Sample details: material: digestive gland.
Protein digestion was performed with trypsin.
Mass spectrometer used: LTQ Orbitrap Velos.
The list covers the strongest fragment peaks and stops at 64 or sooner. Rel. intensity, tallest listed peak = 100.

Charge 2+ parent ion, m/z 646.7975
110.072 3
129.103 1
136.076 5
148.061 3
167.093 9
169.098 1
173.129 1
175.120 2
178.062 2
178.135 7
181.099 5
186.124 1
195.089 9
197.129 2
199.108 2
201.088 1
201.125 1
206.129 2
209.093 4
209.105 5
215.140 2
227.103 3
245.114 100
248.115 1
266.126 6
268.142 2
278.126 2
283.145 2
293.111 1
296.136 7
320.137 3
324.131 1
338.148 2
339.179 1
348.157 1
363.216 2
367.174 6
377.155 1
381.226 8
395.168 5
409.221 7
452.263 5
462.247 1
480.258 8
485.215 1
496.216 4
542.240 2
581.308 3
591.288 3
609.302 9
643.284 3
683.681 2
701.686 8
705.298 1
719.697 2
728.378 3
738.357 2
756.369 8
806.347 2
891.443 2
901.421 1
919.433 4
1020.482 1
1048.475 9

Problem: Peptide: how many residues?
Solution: The peptide is 11 residues long.

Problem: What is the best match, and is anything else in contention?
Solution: LTGHAEFYEPE (confident, 99%)

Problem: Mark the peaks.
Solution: 110.07 (imm. H); 136.08 (imm. Y); 148.06 (y1); 167.09 (internal GH-CO); 195.09 (internal GH); 197.13 (b2-H2O); 201.09 (internal AE); 209.11 (internal HA); 215.14 (b2); 227.10 (y2-H2O); 245.11 (y2); 266.13 (internal GHA); 278.13 (internal TGH-H2O); 296.14 (internal TGH); 320.14 (internal HAE-H2O); 338.15 (internal HAE); 348.16 (internal AEF); 367.17 (internal TGHA); 381.23 (a4); 395.17 (internal GHAE); 409.22 (b4); 452.26 (a5); 462.25 (b5-H2O); 480.26 (b5); 485.22 (internal HAEF); 581.31 (a6); 591.29 (b6-H2O); 609.30 (b6); 728.38 (a7); 738.36 (b7-H2O); 756.37 (b7); 891.44 (a8); 901.42 (b8-H2O); 919.43 (b8); 1020.48 (a9); 1048.48 (b9)